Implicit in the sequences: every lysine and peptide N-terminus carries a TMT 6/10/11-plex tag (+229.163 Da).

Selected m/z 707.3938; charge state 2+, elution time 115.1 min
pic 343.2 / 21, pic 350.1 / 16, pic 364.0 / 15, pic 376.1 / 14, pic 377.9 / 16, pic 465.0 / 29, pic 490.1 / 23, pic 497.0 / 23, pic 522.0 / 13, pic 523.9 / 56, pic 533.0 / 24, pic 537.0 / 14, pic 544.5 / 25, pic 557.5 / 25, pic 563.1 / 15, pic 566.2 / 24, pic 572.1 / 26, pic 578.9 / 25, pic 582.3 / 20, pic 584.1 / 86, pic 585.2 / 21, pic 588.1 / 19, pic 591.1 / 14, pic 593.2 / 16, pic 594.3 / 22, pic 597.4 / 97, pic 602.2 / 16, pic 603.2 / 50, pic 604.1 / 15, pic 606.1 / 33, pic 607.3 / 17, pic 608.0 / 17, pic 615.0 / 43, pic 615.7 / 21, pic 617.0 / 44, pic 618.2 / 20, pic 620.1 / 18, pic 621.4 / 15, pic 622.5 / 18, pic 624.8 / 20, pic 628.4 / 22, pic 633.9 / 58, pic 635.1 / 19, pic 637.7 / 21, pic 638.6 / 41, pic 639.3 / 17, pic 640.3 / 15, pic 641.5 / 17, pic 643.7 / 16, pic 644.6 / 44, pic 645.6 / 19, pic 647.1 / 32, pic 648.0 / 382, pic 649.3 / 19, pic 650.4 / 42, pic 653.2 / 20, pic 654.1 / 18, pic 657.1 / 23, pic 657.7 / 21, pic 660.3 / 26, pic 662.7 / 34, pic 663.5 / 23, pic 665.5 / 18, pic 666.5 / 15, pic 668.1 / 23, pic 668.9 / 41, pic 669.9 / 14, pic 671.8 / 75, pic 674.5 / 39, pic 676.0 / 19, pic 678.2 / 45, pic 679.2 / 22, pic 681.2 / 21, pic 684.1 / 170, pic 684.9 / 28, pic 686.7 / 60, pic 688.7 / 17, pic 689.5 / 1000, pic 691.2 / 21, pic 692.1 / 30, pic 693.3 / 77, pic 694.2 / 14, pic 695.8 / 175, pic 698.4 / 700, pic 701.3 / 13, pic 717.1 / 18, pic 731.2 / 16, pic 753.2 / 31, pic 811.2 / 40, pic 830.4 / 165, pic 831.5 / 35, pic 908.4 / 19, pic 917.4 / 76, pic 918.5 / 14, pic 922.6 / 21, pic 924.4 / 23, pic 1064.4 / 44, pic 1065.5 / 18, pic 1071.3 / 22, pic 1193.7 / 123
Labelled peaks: 497.0 y4; 584.1 y5; 811.2 y8; 924.4 y9; 1071.3 y10; 343.2 b1; 490.1 b2; 603.2 b3; 660.3 b4; 830.4 b6; 917.4 b7; 1064.4 b8; 1193.7 b9; 566.2 y5-18; 698.4 precursor-18^2; 604.1 b3 M+1; 831.5 b6 M+1; 918.5 b7 M+1; 1065.5 b8 M+1
Best match: LFIGGLSFETT
Confidence in the match: 99%
PTMs: only the fixed ones
Monoisotopic mass: 1412.7754 Da
Precursor mass error: -1.7 ppm
Share of listed intensity explained: 29%
Bond coverage: 8 of 10
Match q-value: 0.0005
Observed mass: 1412.773 Da
Specificity: one end was not made by the enzyme
Stretches of unproven order: G5-L6

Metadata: Organism of origin: Homo sapiens. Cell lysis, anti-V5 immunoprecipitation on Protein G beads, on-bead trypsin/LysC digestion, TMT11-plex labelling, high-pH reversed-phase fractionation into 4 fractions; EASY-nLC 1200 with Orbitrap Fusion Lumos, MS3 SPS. enzyme=trypsin. Recorded with CID fragmentation (instrument: Orbitrap Fusion Lumos). Fragment masses are of low resolution, good to about 0.5 m/z.